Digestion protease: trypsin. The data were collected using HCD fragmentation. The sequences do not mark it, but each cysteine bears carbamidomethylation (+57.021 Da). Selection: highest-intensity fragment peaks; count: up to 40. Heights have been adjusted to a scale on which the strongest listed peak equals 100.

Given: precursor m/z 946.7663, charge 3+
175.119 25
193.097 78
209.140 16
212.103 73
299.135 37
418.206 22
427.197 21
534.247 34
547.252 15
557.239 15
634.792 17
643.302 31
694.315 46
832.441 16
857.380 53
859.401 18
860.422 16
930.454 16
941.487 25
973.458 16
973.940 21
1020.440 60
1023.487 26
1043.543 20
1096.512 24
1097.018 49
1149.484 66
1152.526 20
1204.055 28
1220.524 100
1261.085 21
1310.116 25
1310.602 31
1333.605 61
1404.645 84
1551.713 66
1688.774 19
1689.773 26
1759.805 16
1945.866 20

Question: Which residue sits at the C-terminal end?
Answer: Arginine, symbol R.

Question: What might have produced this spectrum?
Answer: GYPNSQFVGEAHFALAEYYFENER
Estimated confidence: near certain, 99%

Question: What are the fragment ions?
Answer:
y1 +R	175.119
y3 +NE	418.206
y4 +E	547.252
y5 +F	694.315
y6 +Y	857.380
y7 +Y	1020.440
y8 +E	1149.484
y9 +A	1220.524
y10 +L	1333.605
y11 +A	1404.645
y12 +F	1551.713
y13 +H	1688.774
y14 +A	1759.805
y16 +GE	1945.866
y18²⁺ +FV	1096.512
y20²⁺ +SQ	1204.055
y21²⁺ +N	1261.085
a2	193.097
internal PN	212.103
internal PNS	299.135
internal PNSQ	427.197
y18²⁺ isotope	1097.018
y13 isotope	1689.773

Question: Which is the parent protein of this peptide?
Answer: Adventurous gliding motility protein U (agmU, Q6MPL7, Bdellovibrio bacteriovorus), residues 231 to 254.

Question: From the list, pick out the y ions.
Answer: y1, y3, y4, y5, y6, y7, y8, y9, y10, y11, y12, y13, y14, y16, y18, y20 and y21.